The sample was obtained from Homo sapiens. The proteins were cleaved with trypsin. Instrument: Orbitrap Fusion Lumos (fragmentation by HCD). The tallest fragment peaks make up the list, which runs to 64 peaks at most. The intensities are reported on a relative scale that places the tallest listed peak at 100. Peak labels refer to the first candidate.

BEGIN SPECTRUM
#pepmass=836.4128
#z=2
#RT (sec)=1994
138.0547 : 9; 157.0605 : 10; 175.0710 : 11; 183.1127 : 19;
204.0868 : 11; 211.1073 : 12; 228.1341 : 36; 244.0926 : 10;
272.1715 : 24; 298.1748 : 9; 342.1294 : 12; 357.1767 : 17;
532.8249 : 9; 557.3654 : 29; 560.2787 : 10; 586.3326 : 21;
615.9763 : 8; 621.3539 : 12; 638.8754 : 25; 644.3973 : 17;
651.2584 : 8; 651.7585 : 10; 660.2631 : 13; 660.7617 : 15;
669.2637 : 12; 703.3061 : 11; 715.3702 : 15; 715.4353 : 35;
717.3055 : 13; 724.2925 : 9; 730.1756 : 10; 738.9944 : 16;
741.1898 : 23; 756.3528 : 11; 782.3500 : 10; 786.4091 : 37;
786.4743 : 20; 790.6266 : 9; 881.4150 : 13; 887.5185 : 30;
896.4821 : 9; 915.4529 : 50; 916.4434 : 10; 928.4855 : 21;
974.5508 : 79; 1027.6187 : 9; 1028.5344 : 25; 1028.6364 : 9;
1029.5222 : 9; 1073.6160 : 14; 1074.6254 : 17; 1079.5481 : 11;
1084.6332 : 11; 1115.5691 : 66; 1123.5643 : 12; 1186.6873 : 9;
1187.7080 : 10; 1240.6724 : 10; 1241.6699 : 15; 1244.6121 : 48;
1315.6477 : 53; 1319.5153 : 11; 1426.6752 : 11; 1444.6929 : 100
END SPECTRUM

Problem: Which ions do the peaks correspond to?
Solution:
211.1073: b2-17
228.1341: b2
272.1715: y2
357.1767: b3
586.3326: y5
715.3702: y6
786.4091: y7
915.4529: y8
1028.5344: y9
1115.5691: y10
1244.6121: y11
1315.6477: y12
1426.6752: y13-18
1444.6929: y13

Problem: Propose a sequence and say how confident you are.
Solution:
1) VQQ[Deamidated]AESLEAESNLPR: 99%